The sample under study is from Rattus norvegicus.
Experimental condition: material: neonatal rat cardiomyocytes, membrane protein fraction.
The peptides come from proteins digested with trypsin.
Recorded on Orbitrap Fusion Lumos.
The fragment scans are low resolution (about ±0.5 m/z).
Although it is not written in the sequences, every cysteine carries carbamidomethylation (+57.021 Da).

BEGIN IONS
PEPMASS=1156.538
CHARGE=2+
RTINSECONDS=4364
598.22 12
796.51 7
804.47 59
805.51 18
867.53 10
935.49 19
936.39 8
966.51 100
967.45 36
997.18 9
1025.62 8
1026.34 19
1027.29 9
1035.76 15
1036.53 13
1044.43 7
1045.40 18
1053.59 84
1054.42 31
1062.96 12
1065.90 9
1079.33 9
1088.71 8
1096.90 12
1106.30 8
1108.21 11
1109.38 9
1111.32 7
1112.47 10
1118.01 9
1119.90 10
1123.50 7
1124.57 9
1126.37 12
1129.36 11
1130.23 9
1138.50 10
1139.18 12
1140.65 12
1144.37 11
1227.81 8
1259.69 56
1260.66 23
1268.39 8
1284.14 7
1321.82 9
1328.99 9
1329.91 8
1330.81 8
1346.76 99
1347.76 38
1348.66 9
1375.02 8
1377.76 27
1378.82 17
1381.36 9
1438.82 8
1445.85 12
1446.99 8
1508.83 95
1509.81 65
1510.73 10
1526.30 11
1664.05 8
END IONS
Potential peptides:
1. KSTGCDFAVSPNLMPMQQIST	90%
PTMs: only the fixed ones
Formula: C97H158N26O33S3
Protein match: Succinyl-CoA:3-ketoacid coenzyme A transferase 1, mitochondrial (Oxct1, B2GV06)
Location: 500-520
Measured neutral mass: 2311.061 Da
Residues whose order the peaks leave open: K1-D6, P11-L13, P15-Q18, I19-T21
Peak identities:
796.51,b7
804.47,y7
805.51,y7 iso1
867.53,b8
935.49,y8
936.39,y8 iso1
966.51,b9
967.45,b9 iso1
997.18,b18²⁺
1025.62,a10
1053.59,b10
1054.42,b10 iso1
1259.69,y11
1260.66,y11 iso1
1346.76,y12
1347.76,y12 iso1
1377.76,b13
1378.82,b13 iso1
1445.85,y13
1446.99,y13 iso1
1508.83,b14
1509.81,b14 iso1
1664.05,y15